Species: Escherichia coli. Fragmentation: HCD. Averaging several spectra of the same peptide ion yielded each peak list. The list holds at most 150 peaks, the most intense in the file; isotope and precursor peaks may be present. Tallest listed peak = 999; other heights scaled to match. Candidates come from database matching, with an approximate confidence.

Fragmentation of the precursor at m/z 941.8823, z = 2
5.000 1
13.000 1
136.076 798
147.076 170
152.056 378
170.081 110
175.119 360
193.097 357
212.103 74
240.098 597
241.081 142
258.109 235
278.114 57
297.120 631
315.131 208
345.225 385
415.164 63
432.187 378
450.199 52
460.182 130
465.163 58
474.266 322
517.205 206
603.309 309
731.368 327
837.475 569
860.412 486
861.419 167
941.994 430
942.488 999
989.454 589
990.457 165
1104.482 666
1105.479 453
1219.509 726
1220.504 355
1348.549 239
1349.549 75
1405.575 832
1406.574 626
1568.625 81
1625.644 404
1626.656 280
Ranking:
1. EQGYGEDN[Deamidated]EEQEEGLR (confidence 0.99)
Matched intensity: 75%
Cleavages seen: 13 of 15
Source protein: HTH-type transcriptional regulator KdgR (kdgR, P76268)
Species: Escherichia coli
Order taken from the database: E1-Q2, G14-L15
Matched peaks:
136.076  Y immonium
175.119  y1
240.098  b2-H2O
241.081  b2-NH3
258.109  b2
278.114  GYG internal
297.120  b3-H2O
315.131  b3
345.225  y3
460.182  b4-H2O
465.163  YGED internal
474.266  y4
517.205  b5-H2O
603.309  y5
731.368  y6
860.412  y7
861.419  y7 M+1
989.454  y8
990.457  y8 M+1
1104.482  y9
1105.479  y9 M+1
1219.509  y10
1220.504  y10 M+1
1348.549  y11
1349.549  y11 M+1
1405.575  y12
1406.574  y12 M+1
1568.625  y13
1625.644  y14
1626.656  y14 M+1